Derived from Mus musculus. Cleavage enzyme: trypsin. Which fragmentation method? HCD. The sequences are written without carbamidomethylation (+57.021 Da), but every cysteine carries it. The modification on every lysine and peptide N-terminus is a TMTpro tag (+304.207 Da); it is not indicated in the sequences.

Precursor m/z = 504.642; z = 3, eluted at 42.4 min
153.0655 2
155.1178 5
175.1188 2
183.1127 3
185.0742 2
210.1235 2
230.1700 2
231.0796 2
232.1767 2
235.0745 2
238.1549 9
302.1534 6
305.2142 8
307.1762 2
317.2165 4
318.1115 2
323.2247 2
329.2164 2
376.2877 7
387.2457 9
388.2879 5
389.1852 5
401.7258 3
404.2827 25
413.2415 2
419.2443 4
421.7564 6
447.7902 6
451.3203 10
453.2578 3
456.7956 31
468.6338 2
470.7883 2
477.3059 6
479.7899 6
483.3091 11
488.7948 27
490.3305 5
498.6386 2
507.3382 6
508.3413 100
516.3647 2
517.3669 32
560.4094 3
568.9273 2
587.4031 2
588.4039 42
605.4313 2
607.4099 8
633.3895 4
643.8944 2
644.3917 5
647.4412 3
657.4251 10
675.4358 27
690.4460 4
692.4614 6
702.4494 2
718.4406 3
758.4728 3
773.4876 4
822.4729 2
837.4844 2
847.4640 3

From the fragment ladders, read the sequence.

At charge 3+, a precursor m/z of 504.642 gives a neutral mass of 1510.904 Da.

y ladder, starting at 19.018 for water plus a proton, read from the C-terminus:
y1 451.3203: +432.3025 = K(+304.21)
y2 508.3413: +57.0210 = G
y3 607.4099: +99.0686 = V
y4 690.4460: +83.0361 = T(-18.01)
y5 837.4844: +147.0384 = M(+15.99)
Delta mass, final y ion to intact peptide (MH+): 674.43 = unidentified residues

b series, N-terminal end first, starting from the mass of a proton (1.007):
b1 404.2827: +403.2754 = V with the terminal +304.21
b2 517.3669: +113.0842 = L/I
b3 588.4039: +71.0370 = A
b4 675.4358: +87.0319 = S
b5 822.4729: +147.0371 = M(+15.99)

Match: VIASM[Oxidation]T[Dehydrated]VGK, calculated mass 1510.904 Da. Telling L from I takes more than these masses.

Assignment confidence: 90%
Matched peaks: {"451.3203": "y1", "508.3413": "y2", "607.4099": "y3", "690.4460": "y4", "837.4844": "y5", "419.2443": "y5²⁺", "404.2827": "b1", "517.3669": "b2", "588.4039": "b3", "675.4358": "b4", "822.4729": "b5", "490.3305": "y2-H2O", "773.4876": "y5-CH4SO", "387.2457": "y5-CH4SO²⁺", "657.4251": "b4-H2O", "758.4728": "b5-CH4SO", "376.2877": "a1", "560.4094": "a3", "647.4412": "a4", "483.3091": "parent-CH4SO³⁺", "498.6386": "parent-H2O³⁺", "155.1178": "internal T[Dehydrated]V-CO", "183.1127": "internal T[Dehydrated]V", "231.0796": "internal M[Oxidation]T[Dehydrated]", "235.0745": "internal SM[Oxidation]", "318.1115": "internal SM[Oxidation]T[Dehydrated]", "305.2142": "tag ion"}